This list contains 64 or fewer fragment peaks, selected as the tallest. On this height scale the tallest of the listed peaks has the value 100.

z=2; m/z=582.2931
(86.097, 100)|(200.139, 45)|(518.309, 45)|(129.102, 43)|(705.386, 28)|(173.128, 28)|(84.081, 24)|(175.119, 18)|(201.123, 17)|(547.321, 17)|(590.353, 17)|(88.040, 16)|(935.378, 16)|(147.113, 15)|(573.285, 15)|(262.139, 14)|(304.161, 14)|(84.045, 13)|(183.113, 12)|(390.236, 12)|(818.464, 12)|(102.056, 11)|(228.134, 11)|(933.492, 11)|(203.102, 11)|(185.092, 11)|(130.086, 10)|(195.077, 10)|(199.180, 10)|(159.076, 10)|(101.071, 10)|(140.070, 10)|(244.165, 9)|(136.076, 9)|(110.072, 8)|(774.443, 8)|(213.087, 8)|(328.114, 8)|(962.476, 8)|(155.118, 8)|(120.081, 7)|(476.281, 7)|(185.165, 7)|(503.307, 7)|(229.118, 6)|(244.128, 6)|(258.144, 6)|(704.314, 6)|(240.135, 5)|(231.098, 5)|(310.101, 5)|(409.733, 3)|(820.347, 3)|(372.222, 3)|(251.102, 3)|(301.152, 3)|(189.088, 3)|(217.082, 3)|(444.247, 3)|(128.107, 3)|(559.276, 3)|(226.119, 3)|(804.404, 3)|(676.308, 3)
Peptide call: ETDLDSLKDK [0.99]
Mods: none
Formula: C48H82N12O21
Calculated monoisotopic mass: 1162.5717 Da
Mass error: -0.1 ppm
Bond coverage: 7 of 9
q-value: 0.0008
Protein's organism: Mus musculus
Peak assignments:
147.113 → y1
262.139 → y2
390.236 → y3
590.353 → y5
705.386 → y6
818.464 → y7
409.733 → y7^2
933.492 → y8
231.098 → b2
129.102 → y1-H2O
130.086 → y1-NH3
244.128 → y2-H2O
372.222 → y3-H2O
213.087 → b2-H2O
328.114 → b3-H2O
102.056 → a1
203.102 → a2
573.285 → prec-H2O^2
444.247 → internal DSLK
84.045 → imm(E-H2O)
84.081 → imm(K-NH3)
86.097 → imm(L/I)
88.040 → imm(D)

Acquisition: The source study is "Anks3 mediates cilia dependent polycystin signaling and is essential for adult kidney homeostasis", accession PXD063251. The material is from Mus musculus. Recorded for this sample: strain: Pkd1 flox/flox; Pax8rtTA; TetOCre; material: primary kidney cell culture; extract: anti-Anks3 immunoprecipitate, 75 kDa gel band. Digestion enzyme: trypsin. What were the spectra measured on? Q Exactive Plus.